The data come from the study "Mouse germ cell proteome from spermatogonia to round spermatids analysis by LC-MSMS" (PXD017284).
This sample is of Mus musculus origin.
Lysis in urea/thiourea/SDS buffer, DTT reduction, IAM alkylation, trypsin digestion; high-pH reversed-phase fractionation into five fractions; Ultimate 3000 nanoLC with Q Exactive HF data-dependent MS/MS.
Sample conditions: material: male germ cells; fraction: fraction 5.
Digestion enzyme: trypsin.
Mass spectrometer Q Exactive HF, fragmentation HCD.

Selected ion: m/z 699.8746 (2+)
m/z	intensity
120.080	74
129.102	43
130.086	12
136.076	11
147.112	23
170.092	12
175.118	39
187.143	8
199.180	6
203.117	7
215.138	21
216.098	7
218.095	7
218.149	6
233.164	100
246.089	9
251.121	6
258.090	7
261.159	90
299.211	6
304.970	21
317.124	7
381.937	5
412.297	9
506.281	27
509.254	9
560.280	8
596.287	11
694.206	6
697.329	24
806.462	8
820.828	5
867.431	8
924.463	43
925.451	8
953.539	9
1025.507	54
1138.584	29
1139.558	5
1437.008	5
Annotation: immonium F 120.080, y1-H2O 129.102, y1-NH3 130.086, y1 147.112, int IT-CO 187.143, int IT 215.138, int TGG 216.098, a2 233.164, b2 261.159, y5 509.254, y6 596.287, y7 697.329, y9 867.431, y10 924.463, y11 1025.507, y12 1138.584
Candidate: LFITGGITSSSTSK [firm, 99%]
Modifications: none
Theoretical neutral mass: 1397.7402 Da
Precursor error: -4.0 ppm
Source protein: Kelch-like protein 15 (Klhl15, A2AAX3)
Organism: Mus musculus
Observed mass: 1397.735 Da